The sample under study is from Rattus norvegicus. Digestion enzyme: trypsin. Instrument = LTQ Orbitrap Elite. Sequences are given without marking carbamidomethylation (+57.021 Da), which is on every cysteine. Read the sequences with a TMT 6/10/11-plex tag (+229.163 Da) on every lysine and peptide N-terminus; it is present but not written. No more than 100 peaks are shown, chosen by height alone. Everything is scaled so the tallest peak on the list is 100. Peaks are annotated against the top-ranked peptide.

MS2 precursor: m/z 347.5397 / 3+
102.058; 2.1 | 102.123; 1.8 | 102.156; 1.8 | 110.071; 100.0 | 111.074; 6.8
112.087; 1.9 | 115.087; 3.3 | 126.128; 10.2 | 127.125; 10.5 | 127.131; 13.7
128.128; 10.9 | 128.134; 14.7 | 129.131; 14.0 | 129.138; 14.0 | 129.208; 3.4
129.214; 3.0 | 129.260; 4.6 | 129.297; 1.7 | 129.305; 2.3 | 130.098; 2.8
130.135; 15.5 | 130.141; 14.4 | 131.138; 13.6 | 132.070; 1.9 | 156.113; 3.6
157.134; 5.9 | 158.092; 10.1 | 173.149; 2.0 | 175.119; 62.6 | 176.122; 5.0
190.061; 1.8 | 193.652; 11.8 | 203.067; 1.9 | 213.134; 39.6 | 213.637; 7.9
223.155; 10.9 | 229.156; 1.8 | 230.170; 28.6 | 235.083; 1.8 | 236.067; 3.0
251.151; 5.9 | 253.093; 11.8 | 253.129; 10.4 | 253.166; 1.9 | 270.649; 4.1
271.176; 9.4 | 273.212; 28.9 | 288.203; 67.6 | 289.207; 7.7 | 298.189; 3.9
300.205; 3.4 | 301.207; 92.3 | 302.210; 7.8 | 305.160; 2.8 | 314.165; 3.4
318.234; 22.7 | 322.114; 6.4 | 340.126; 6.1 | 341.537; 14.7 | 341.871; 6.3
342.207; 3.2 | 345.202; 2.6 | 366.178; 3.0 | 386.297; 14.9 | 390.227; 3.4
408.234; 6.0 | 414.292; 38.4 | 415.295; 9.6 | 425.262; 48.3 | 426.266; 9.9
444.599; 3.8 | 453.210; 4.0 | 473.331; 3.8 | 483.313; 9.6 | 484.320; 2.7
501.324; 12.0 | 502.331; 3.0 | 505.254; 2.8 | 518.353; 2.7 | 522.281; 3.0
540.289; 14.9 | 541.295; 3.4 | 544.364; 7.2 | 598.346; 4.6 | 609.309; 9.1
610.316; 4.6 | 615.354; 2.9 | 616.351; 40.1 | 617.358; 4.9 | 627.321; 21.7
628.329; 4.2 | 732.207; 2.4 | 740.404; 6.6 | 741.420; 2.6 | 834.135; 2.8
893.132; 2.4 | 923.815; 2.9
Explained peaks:
ion	m/z
immonium H	110.071
b1+	301.207
y2+	288.203
y1+	175.119
y3+	425.262
b4+	616.351
y3++	213.134
b2+	414.292
a1+	273.212
cleaved tag	230.170
y5+	627.321
reporter ion	130.135
a2+	386.297
y4+	540.289
reporter ion	128.134
precursor-H2O+++	341.537
reporter ion	130.141
reporter ion	129.131
reporter ion	129.138
reporter ion	127.131
reporter ion	131.138
b3+	501.324
int(DH)	253.093
reporter ion	128.128
int(HI-CO)	223.155
reporter ion	127.125
reporter ion	126.128
y1-NH3+	158.092
y3+ iso1	426.266
b2+ iso1	415.295
b3-H2O+	483.313
y2-NH3+	271.176
y5-H2O+	609.309
y3++ iso1	213.637
b1+ iso1	302.210
y2+ iso1	289.207
immonium H iso1	111.074
y6+	740.404
int(SDH-H2O)	322.114
precursor-H2O+++ iso1	341.871
int(SDH)	340.126
y3-NH3+	408.234
int(HI)	251.151
y1+ iso1	176.122
b4+ iso1	617.358
y5-H2O+ iso1	610.316
y5+ iso1	628.329
y4++	270.649
int(ISDH)	453.210
a3+	473.331
y5++	314.165
y4+ iso1	541.295
precursor-H2O+++ iso2	342.207
y4-H2O+	522.281
b3+ iso1	502.331
int(DHI)	366.178
y5-H2O++	305.160
b3-H2O+ iso1	484.320
immonium R-NH3	112.087
int(SD)	203.067
Sequences that fit: {"AISDHIR": "99%"}
Mods: only the fixed ones; Chemical formula: C42[13C]4H78N13[15N]O13; Calculated monoisotopic mass: 1039.5977 Da; Mass error: -0.4 ppm; Explained intensity: 87%; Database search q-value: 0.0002; Protein: Malate dehydrogenase, cytoplasmic (Mdh1, O88989); Species: Rattus norvegicus; Neutral mass: 1039.597 Da